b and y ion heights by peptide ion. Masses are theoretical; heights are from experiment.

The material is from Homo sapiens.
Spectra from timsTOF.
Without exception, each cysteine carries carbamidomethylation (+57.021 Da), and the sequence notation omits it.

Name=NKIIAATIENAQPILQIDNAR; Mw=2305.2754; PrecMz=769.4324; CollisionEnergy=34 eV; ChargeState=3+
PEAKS
(243.145,322) (b2)
(356.229,373) (b3)
(358.688,387) (y6++)
(360.199,364) (y3)
(469.313,585) (b4)
(475.226,502) (y4)
(477.785,97) (b9++)
(520.298,782) (y9++)
(534.806,364) (b10++)
(540.350,322) (b5)
(570.325,999) (b11++)
(584.328,387) (y10++)
(588.310,341) (y5)
(611.388,511) (b6)
(619.846,437) (y11++)
(634.354,672) (b12++)
(712.435,599) (b7)
(716.369,391) (y6)
(739.422,414) (b14++)
(741.389,272) (y13++)
(797.931,419) (y14++)
(825.519,230) (b8)
(829.453,359) (y7)
(919.492,318) (y17++)
(942.537,157) (y8)
(954.562,322) (b9)
(1039.589,990) (y9)
(1068.605,350) (b10)
(1139.642,244) (b11)
(1167.648,244) (y10)
(1238.685,253) (y11)
(1267.700,147) (b12)
(1352.728,203) (y12)
//

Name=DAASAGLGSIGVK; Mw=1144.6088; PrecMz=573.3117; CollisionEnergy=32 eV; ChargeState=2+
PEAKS
(258.108,478) (b3)
(303.203,314) (y3)
(503.319,271) (y5)
(560.340,606) (y6)
(673.424,114) (y7)
(730.446,321) (y8)
(801.483,360) (y9)
(888.515,999) (y10)
(959.552,157) (y11)
//

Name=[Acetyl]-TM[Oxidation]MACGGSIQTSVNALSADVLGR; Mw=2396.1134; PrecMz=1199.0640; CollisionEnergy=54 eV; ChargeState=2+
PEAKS
(345.224,597) (y3)
(444.293,999) (y4)
(559.320,658) (y5)
(630.357,816) (y6)
(717.389,597) (y7)
(830.473,755) (y8)
(901.510,658) (y9)
(1015.553,695) (y10)
(1201.654,670) (y12)
(1302.701,682) (y13)
(1430.760,573) (y14)
(1543.844,122) (y15)
//